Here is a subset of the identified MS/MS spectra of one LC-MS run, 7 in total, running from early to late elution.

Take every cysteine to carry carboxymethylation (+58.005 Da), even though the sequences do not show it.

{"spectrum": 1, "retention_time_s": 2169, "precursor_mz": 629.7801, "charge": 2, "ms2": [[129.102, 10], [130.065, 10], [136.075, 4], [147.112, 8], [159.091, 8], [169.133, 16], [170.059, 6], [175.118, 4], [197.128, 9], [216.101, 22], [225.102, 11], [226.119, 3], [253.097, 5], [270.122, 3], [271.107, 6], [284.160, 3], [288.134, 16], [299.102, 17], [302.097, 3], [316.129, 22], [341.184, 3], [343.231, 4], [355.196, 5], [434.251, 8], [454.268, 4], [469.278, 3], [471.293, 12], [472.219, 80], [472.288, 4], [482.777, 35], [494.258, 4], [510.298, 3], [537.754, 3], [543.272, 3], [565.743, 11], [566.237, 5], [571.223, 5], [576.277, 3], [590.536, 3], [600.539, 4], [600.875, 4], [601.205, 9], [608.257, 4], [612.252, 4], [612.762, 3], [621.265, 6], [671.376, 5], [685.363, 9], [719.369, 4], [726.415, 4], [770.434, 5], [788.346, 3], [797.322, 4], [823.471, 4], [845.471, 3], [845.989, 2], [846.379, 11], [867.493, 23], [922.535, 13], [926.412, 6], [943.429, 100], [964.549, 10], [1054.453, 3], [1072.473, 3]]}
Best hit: WEPCNNNPVK
Match confidence: confident
Peak labels:
129.10	y1-H2O
147.11	y1
159.09	immonium W
169.13	int. PV-CO
197.13	int. PV
288.13	a2
316.13	b2
343.23	y3
472.22	y8²⁺
601.21	int. PCNNN
621.27	prec-NH3²⁺
685.36	y6
846.38	y7
926.41	y8-NH3
943.43	y8
1054.45	y9-H2O
1072.47	y9

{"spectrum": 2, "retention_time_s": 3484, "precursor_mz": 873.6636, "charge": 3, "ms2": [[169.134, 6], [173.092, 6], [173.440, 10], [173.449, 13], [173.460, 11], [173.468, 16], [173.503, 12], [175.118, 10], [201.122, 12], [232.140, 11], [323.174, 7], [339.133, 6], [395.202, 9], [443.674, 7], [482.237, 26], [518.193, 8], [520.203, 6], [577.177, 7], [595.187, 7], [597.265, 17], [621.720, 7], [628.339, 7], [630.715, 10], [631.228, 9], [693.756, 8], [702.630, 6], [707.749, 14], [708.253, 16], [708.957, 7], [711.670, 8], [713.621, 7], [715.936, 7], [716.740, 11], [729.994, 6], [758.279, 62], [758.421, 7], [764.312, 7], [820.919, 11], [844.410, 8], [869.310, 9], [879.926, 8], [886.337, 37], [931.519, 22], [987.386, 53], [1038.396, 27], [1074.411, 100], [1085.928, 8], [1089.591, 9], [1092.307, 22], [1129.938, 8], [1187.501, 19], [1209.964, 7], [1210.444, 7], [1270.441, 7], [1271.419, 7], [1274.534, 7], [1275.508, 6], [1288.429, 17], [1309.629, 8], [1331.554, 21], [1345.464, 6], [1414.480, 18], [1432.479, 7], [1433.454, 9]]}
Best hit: EACSPCHCSPVGSLSTQCDSYGR
Match confidence: confident
Peak labels:
173.09	a2
175.12	y1
201.12	int. SL
232.14	y2
395.20	y3
443.67	y7²⁺
482.24	y4
595.19	b10²⁺
597.27	y5
716.74	b13²⁺
758.28	y6
869.31	y7-NH3
886.34	y7
987.39	y8
1074.41	y9
1085.93	y19²⁺
1092.31	b9
1187.50	y10
1209.96	y21²⁺
1274.53	y11
1288.43	b11
1331.55	y12
1345.46	b12
1414.48	b13-H2O
1432.48	b13

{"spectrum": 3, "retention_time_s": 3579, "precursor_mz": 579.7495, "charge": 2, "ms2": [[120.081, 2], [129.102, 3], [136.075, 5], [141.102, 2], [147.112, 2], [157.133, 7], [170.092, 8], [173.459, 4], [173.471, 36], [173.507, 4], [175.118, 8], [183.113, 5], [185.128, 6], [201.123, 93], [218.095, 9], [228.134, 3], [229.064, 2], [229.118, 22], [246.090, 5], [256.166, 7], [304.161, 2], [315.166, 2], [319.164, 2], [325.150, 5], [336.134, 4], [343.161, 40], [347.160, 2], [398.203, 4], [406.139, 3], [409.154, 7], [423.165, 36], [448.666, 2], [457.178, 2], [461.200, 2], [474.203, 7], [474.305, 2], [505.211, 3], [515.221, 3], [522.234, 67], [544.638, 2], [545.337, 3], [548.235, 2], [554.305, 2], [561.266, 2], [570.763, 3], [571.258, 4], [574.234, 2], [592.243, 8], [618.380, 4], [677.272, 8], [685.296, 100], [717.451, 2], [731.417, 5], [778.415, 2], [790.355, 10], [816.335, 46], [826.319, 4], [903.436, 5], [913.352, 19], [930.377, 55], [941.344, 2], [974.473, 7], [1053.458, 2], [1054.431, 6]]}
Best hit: DLNMYVSCR
Match confidence: confident
Peak labels:
136.08	immonium Y
175.12	y1
201.12	a2
218.10	int. NM-CO
228.13	int. LN
229.12	b2
246.09	int. NM
315.17	a3
325.15	b3-H2O
336.13	y2
343.16	b3
406.14	y3-NH3
409.15	int. NMY
423.17	y3
457.18	b4-NH3
474.20	b4
505.21	y4-NH3
522.23	y4
685.30	y5
816.34	y6
913.35	y7-NH3
930.38	y7

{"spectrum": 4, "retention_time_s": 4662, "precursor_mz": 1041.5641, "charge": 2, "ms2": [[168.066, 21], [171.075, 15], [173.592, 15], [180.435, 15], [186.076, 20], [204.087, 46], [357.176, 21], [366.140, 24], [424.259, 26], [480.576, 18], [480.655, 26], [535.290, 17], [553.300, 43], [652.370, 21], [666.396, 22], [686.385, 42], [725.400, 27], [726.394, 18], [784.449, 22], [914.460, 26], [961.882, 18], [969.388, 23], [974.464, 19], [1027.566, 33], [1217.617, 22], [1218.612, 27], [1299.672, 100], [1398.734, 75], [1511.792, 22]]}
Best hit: ELGGITIVGSQINNPNQSIK
Match confidence: fairly confident
Peak labels:
357.18	b4
553.30	b6-H2O
686.39	y6
914.46	y8
1027.57	y9
1299.67	y12
1398.73	y13
1511.79	y14

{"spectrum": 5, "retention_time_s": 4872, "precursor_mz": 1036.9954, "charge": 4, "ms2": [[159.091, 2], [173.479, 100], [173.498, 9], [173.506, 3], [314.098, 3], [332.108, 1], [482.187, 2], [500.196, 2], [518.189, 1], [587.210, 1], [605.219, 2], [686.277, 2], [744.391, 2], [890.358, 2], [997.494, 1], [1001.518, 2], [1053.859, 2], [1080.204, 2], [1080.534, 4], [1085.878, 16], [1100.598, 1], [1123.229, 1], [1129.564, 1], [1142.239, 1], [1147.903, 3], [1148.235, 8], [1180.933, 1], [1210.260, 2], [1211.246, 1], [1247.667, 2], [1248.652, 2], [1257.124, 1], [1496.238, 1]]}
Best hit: DSEWSVGEPPAGEEQDKQNANSQLSTLFVEKPQSGEVK
Match confidence: fairly confident
Peak labels:
159.09	immonium W
314.10	b3-H2O
332.11	b3
518.19	b4
587.21	b5-H2O
605.22	b5
686.28	b6-H2O
744.39	y7
890.36	b8
997.49	y27³⁺
1001.52	y9
1085.88	y30³⁺
1100.60	y10
1147.90	y32³⁺
1148.24	y32³⁺ iso1
1180.93	y33³⁺
1247.67	y11

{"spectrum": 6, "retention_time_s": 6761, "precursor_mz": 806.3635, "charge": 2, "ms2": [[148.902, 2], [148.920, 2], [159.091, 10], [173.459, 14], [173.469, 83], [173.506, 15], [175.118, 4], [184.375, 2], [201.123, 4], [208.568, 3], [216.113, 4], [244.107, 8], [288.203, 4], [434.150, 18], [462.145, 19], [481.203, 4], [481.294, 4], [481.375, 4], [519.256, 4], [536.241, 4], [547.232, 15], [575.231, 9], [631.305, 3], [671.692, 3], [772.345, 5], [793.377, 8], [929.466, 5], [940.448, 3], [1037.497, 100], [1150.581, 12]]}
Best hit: GCGWIPFGSLEMEK
Match confidence: fairly confident
Peak labels:
159.09	immonium W
201.12	int. SL
216.11	int. GW-CO
244.11	int. GW
434.15	a4
462.15	b4
519.26	y9²⁺
536.24	y4
547.23	a5
575.23	b5
631.31	y5-H2O
793.38	y7
940.45	y8
1037.50	y9
1150.58	y10

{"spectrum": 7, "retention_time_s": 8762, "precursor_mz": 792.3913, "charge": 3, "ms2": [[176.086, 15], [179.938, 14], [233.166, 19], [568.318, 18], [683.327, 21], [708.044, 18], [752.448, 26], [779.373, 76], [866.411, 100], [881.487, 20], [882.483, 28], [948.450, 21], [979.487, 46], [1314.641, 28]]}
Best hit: LFADAGLVCITSFISPYTQDR
Match confidence: fairly confident
Peak labels:
233.17	a2
779.37	y6
866.41	y7
948.45	b9
979.49	y8
1314.64	y11

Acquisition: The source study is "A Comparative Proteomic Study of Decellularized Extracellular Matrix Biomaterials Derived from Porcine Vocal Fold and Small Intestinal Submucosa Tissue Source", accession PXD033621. Sample origin: Sus scrofa. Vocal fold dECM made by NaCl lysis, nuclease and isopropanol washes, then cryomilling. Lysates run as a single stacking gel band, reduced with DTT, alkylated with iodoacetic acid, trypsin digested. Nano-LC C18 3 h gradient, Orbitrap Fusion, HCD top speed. Sample details: material: vocal fold; treatment: decellularized. The protein sample was treated with trypsin for digestion. Acquired on Orbitrap Fusion.